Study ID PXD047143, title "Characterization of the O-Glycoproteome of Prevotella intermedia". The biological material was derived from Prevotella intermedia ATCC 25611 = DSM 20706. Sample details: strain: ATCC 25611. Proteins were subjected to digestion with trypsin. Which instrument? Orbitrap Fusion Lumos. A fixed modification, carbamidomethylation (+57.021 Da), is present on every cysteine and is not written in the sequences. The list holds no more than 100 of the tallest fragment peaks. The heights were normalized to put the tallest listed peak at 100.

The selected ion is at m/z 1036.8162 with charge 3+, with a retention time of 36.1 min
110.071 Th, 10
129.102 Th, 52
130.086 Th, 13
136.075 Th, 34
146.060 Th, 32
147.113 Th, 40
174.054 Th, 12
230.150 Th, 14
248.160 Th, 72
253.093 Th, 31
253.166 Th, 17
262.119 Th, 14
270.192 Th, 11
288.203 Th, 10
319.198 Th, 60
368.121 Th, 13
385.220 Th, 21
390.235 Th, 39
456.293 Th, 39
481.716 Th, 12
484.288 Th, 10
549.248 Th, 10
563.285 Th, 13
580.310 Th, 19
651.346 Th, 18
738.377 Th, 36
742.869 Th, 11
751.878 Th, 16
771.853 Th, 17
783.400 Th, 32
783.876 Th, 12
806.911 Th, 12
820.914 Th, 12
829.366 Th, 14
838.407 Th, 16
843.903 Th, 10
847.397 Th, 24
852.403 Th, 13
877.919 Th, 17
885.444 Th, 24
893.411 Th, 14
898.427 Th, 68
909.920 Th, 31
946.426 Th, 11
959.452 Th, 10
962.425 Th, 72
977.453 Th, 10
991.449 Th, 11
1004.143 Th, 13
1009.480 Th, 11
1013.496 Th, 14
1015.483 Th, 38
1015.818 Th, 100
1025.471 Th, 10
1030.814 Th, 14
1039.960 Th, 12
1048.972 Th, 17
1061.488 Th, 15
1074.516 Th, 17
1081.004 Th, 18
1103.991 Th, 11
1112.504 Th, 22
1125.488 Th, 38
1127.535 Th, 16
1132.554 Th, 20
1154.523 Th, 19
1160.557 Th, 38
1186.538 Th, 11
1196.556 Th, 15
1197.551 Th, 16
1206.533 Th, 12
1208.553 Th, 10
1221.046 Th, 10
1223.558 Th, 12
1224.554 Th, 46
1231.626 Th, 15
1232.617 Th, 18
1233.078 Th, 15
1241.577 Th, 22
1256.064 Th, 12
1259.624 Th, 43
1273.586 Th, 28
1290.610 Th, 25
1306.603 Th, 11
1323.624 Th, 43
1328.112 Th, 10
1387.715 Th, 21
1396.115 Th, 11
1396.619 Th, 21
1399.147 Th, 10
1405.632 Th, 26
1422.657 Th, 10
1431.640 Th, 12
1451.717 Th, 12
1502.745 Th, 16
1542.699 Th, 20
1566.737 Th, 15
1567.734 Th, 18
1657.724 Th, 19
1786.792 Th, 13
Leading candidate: IRDVM[Oxidation]TDDYVVKDHDYNQFSAW[Trp->Kynurenin]AATK
Estimated confidence: fairly confident
Elemental formula: C136H202N36O46S
Calculated monoisotopic mass: 3107.4295 Da
Neutral mass: 3107.427 Da
Stretches of unproven order: I1-R2, M5-D7
Fragment ions: y1 +K (147.113), y2 +T (248.160), y3 +A (319.198), y4 +A (390.235), y5 +W[Trp->Kynurenin] (580.310), y6 +A (651.346), y7 +S (738.377), y8 +F (885.444), y9 +Q (1013.496), y11 +YN (1290.610), y12 +D (1405.632), y13 +H (1542.699), y13^2 (771.853), y14 +D (1657.724), y14^2 (829.366), y15^2 +K (893.411), b2 +IR (270.192), b3 +D (385.220), b4 +V (484.288), b7 +M[Oxidation]TD (847.397), b8 +D (962.425), b8^2 (481.716), b9 +Y (1125.488), b10 +V (1224.554), b11 +V (1323.624), b12 +K (1451.717), b13 +D (1566.737), b13^2 (783.876), b14^2 +H (852.403), b15^2 +D (909.920), b16^2 +Y (991.449), b18^2 +NQ (1112.504), y1-H2O (129.102), y1-NH3 (130.086), y2-H2O (230.150), y5-NH3 (563.285), y11-NH3 (1273.586), b2-NH3 (253.166), b7-CH4SO (783.400), b8-CH4SO (898.427), b9-CH4SO (1061.488), b10-CH4SO (1160.557), b11-CH4SO (1259.624), b11-NH3 (1306.603), b12-CH4SO (1387.715), b13-CH4SO (1502.745), b17-NH3^2 (1039.960), b18-NH3^2 (1103.991), b20-NH3^2 (1221.046), b21-H2O^2 (1256.064), a4 (456.293), a10 (1196.556), parent-CH4SO^3 (1015.483), parent-H2O^3 (1030.814), int. DH (253.093), int. AW[Trp->Kynurenin] (262.119), int. DHD (368.121), imm(H) (110.071), imm(Y) (136.075), parent-CH4SO^3+i (1015.818), a10+i (1197.551), b13+i (1567.734)